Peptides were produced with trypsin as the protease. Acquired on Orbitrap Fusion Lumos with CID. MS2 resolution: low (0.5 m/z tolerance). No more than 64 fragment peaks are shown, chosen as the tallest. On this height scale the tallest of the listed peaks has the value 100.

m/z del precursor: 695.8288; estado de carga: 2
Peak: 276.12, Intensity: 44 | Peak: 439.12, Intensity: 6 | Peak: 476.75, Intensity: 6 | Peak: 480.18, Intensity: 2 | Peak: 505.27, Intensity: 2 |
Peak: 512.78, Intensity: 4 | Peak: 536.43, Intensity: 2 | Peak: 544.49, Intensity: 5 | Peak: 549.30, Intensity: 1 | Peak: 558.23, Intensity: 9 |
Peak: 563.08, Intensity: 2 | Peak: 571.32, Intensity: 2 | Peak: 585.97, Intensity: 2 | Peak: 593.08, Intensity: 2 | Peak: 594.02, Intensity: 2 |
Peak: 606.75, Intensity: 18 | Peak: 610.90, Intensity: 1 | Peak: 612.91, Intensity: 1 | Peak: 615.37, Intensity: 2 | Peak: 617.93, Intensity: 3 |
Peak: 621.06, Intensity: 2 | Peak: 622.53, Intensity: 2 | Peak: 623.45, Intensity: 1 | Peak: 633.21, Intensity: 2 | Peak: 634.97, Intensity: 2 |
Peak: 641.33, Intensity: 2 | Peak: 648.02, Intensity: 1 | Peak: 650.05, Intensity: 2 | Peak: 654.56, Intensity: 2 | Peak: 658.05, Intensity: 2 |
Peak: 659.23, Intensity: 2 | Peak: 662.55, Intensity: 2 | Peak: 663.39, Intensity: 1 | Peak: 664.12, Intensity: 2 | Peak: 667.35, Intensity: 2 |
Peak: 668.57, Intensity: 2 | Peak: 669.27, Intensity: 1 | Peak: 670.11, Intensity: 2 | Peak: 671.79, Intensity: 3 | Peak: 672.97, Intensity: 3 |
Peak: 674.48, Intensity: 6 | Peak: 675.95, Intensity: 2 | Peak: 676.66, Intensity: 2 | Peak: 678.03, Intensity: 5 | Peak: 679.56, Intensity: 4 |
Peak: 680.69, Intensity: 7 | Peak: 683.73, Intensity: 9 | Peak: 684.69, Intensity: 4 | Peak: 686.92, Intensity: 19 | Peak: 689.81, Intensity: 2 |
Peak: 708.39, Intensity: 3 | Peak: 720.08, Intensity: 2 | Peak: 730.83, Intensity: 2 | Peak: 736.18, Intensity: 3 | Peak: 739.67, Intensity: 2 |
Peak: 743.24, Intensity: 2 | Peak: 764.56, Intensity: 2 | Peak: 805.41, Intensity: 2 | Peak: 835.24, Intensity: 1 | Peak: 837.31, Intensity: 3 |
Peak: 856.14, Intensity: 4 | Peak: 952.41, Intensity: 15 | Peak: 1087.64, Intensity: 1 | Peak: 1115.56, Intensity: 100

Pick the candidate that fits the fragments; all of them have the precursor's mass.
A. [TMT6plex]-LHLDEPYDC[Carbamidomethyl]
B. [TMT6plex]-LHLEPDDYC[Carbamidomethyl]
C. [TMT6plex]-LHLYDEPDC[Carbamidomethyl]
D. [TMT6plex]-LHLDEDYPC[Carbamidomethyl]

(D)

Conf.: secure
Ions assigned:
y2 276.12
y3 439.12
b6²⁺ 476.75
b2 480.18
b7²⁺ 558.23
b8²⁺ 606.75
precursor-H2O²⁺ 686.92
b4 708.39
b5 837.31
b6 952.41
b7 1115.56